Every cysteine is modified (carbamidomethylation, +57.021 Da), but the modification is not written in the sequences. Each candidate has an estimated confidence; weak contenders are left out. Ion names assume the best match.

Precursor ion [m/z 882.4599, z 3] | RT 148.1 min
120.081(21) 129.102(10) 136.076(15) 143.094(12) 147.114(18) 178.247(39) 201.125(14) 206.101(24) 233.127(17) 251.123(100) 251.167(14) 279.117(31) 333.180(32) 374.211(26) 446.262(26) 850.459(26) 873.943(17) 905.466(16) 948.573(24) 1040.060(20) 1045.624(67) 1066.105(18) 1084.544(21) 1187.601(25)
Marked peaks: y1 147.11 | y3 333.18 | y4 446.26 | y8 948.57 | y9 1045.62 | y19++ 1040.06 | b2 279.12 | b10 1084.54 | y1-H2O 129.10 | a2 251.12 | int(PYL) 374.21 | F immonium 120.08 | Y immonium 136.08
Best match: MFNSSPIAHVENATTPYLLLIGEK (confidence 0.90)
Modifications: none
Error: +0.3 ppm
Source protein: acylaminoacyl-peptidase (dpf-5, Q9TYX1)
Location: 657-680
Protein's organism: Caenorhabditis elegans
Order not fixed by the main ion series: M1-F2, N3-S5, P6-V10, E11-T15, Y17-L20, G22-E23

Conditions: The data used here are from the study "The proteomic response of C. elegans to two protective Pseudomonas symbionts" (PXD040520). The sample analysed here came from Caenorhabditis elegans. Recorded for this sample: material: whole body; genotype: wild type; treatment: Pseudomonas lurida MYb11; time: 12 h post L4 (young adult); medium: peptone-free medium plates. Proteolysis was carried out with trypsin. Instrument and fragmentation method: Orbitrap Fusion Lumos, HCD.